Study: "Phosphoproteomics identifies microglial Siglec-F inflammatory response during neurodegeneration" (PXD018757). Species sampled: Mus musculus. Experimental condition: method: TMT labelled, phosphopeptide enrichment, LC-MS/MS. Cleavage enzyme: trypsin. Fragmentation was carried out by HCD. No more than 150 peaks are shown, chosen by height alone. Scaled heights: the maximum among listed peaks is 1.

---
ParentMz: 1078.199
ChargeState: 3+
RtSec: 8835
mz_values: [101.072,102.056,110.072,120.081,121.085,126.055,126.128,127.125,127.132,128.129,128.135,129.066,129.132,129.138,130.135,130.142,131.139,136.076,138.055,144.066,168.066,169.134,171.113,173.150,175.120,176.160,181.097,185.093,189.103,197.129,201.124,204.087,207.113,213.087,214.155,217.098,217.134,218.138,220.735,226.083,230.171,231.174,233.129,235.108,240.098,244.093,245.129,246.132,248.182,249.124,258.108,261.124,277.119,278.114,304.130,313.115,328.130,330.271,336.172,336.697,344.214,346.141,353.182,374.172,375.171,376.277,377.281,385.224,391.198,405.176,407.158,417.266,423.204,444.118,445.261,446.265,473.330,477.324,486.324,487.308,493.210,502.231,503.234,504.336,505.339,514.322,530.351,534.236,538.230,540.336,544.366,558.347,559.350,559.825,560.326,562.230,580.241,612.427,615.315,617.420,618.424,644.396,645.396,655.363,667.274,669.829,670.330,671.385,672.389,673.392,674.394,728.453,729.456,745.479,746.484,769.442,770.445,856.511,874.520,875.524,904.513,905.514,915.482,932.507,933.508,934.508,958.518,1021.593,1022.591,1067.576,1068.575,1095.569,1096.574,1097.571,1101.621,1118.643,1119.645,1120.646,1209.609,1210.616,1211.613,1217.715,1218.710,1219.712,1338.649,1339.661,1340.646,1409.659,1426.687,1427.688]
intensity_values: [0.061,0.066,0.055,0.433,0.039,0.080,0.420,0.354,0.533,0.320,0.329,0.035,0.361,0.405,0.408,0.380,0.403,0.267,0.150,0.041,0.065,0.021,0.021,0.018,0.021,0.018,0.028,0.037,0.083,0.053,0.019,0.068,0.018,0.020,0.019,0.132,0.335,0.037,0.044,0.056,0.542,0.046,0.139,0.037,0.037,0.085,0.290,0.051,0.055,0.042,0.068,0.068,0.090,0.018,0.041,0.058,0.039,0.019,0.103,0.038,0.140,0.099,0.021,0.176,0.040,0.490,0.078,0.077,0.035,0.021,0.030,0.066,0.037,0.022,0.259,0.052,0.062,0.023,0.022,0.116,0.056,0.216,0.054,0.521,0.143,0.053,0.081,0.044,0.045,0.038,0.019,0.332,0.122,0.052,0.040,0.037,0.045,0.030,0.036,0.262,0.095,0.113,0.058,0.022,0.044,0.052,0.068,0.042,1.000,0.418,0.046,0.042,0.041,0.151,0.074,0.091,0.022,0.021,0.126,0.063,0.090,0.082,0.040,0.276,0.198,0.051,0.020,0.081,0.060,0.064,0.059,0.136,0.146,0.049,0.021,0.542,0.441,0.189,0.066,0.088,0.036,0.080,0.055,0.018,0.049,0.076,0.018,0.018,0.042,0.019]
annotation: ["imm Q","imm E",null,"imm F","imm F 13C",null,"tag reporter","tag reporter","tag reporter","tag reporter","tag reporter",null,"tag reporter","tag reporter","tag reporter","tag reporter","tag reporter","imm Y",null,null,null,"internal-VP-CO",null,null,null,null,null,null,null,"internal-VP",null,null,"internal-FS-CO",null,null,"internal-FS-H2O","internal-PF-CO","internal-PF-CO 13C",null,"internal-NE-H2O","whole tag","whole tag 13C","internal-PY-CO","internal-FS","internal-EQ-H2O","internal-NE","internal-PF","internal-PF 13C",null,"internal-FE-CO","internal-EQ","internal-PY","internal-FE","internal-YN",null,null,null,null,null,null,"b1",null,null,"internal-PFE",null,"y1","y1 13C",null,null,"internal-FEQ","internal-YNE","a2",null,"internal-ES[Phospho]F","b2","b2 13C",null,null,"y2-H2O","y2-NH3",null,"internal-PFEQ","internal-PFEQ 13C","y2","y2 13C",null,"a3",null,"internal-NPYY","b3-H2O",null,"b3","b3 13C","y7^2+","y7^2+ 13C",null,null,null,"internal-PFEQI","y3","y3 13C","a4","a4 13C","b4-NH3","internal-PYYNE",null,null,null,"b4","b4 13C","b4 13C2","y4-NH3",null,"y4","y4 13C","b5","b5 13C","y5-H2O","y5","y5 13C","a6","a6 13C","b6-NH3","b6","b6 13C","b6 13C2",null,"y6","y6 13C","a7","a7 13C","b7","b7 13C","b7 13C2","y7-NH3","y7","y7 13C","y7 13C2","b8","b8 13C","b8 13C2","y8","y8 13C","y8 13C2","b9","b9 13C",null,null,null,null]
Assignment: [TMT6plex]-NTLNPYYNES[Phospho]FSFEVPFEQIQK[TMT6plex]
ID confidence: 50%
Close rivals: [TMT6plex]-NTLNPYYNESFS[Phospho]FEVPFEQIQK[TMT6plex], probability 45%
From protein: Synaptotagmin-1 (Syt1, P46096) | Species: Mus musculus | Precursor neutral mass: 3231.575 Da